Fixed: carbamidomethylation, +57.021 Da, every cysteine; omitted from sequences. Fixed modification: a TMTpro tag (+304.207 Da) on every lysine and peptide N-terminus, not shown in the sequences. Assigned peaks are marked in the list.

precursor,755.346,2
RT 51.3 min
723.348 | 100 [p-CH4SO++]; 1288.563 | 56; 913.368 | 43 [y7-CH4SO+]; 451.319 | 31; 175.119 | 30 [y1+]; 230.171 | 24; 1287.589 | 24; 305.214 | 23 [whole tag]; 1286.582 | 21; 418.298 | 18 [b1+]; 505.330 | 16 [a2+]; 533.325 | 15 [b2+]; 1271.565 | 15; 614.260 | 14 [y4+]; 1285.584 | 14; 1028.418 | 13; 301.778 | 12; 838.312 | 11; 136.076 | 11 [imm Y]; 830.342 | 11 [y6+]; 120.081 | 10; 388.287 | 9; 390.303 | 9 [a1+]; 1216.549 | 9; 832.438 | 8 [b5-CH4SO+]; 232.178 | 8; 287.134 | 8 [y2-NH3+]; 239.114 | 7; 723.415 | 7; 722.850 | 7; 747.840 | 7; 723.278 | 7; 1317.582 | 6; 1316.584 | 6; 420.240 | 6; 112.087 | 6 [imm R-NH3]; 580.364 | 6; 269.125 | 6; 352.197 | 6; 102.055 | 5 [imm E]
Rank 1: LDM[Oxidation]SEYM[Oxidation]ER
Estimated confidence: firm, 99%
Could also be: none found
Mods: oxidation on M3 and oxidation on M7
Chemical formula: C56[13C]7H101N13[15N]2O23S2
Theoretical neutral mass: 1508.6812 Da
Matched intensity: 49%
Bonds covered: 5 of 8
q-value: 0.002

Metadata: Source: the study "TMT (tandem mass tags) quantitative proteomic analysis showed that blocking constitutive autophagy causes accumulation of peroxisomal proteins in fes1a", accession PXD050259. The sample was prepared from Arabidopsis thaliana. Sample conditions: material: seedlings; medium: MS solid medium. Enzymatic digestion was performed using trypsin. Precursors were fragmented using HCD; instrument: Q Exactive HF.